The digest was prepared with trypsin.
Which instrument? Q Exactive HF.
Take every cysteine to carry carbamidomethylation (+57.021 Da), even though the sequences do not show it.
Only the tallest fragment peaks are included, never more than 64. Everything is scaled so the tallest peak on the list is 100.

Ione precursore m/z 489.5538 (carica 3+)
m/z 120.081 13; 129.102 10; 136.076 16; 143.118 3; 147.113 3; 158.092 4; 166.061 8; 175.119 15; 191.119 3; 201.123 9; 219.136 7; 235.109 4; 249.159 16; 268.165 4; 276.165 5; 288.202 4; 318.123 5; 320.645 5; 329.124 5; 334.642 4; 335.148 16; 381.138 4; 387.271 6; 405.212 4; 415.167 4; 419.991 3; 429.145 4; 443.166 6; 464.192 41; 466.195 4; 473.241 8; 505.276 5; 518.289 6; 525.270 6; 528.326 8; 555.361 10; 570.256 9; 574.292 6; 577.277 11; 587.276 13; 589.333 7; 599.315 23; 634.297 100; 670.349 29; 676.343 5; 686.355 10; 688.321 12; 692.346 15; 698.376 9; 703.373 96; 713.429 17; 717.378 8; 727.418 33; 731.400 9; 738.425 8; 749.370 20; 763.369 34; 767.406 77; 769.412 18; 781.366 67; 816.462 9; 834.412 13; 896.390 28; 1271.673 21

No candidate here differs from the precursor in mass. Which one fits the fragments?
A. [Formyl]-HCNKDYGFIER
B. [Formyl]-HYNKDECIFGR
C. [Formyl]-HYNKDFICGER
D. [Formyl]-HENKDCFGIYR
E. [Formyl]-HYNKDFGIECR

E fits best.

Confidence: 85%
Annotated peaks:
  634.297 y5
  781.366 y6
  464.192 y3
  896.390 y7
  335.148 y2
  136.076 imm. Y
  175.119 y1
  120.081 imm. F
  577.277 y4
  166.061 b1
  443.166 b3
  329.124 b2
  318.123 y2-NH3
  334.642 b5-H2O^2
  158.092 y1-NH3